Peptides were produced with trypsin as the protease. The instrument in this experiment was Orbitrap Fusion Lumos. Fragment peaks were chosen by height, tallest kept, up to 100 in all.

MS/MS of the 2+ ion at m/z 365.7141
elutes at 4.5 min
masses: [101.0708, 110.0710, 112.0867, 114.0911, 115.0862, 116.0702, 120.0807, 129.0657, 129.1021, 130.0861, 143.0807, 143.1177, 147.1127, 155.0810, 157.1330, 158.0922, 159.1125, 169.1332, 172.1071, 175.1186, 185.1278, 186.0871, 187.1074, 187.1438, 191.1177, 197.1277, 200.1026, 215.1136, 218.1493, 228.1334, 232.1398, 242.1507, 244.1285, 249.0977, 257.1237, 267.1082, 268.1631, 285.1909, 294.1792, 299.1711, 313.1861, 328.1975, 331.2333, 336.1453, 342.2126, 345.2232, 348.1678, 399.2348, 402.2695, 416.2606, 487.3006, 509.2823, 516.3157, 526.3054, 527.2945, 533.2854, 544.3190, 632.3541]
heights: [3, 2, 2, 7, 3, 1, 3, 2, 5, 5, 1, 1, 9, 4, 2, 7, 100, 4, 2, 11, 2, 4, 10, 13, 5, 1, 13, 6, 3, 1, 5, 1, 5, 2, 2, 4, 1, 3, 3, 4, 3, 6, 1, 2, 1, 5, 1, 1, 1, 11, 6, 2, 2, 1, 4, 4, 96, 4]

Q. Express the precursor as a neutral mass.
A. The calculation (m/z − 1.00728) × 2 returns 729.414 Da.

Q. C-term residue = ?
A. Residue: arginine (R).

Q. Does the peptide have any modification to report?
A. No, none.

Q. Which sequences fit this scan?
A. SVGAALGR
Chance of being right: 0.99

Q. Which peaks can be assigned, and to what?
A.
ion	m/z
y1	175.1186
y2	232.1398
y3	345.2232
y4	416.2606
y5	487.3006
y6	544.3190
b2	187.1074
b3	244.1285
y1-NH3	158.0922
y2-NH3	215.1136
y3-NH3	328.1975
y4-NH3	399.2348
y6-NH3	527.2945
a2	159.1125
int GA-CO	101.0708
int AA-CO	115.0862
int GA	129.0657
int AA	143.0807
int AL-CO	157.1330
int AL	185.1278
int GAA	200.1026
int VGA	228.1334
int ALG	242.1507
int VGAA	299.1711
int GAAL	313.1861
imm(R-NH3)	112.0867

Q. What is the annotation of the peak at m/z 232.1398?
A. The peak at m/z 232.1398 comes from y2, that is, the last 2 residues (GR), charge 1+.

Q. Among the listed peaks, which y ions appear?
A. y1, y2, y3, y4, y5 and y6.

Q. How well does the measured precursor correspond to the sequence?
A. The theoretical m/z is 365.7139, which gives an error of +0.4 ppm.